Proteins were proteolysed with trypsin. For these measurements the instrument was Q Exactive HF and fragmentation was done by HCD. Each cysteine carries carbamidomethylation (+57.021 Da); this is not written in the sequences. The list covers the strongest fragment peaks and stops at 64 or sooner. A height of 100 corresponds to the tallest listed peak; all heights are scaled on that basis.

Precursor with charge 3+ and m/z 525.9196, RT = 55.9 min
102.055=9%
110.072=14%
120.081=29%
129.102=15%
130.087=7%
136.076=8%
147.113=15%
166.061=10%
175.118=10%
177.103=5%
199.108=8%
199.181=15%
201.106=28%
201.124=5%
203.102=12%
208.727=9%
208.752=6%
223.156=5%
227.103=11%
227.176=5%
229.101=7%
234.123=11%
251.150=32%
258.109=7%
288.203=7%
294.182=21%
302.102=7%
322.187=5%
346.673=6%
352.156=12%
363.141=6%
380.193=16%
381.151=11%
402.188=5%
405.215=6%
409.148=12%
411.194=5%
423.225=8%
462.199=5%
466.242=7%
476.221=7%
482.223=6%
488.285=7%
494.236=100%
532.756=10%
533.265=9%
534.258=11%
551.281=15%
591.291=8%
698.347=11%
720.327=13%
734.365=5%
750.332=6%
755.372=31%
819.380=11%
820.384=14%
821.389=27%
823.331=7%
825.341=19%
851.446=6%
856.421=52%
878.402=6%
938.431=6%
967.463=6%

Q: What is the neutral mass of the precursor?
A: 1574.737 Da, calculated as (m/z − 1.00728) × 3.

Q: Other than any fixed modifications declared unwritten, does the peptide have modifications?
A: None to report.

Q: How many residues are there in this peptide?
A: The peptide is 13 residues long.

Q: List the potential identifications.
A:
1) IHENPETGFQEFK [confident]

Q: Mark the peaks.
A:
494.236 b4
856.421 y7
251.150 b2
755.372 y6
120.081 immonium F
294.182 y2
380.193 b3
147.113 y1
551.281 y4
129.102 y1-H2O
110.072 immonium H
720.327 b6
352.156 b6-NH3(2+)
534.258 y4-NH3
381.151 int HEN
698.347 y5
227.103 int PE
532.756 y9-H2O(2+)
102.055 immonium E
591.291 b5
423.225 y3
199.108 int PE-CO
476.221 b4-H2O
466.242 a4
130.087 y1-NH3
258.109 int QE
405.215 y3-H2O
363.141 int HEN-H2O
878.402 b8
411.194 b7(2+)
223.156 a2
402.188 b7-H2O(2+)
462.199 int GFQE

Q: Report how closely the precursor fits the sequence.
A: We calculate m/z 525.9195, so the error is +0.3 ppm.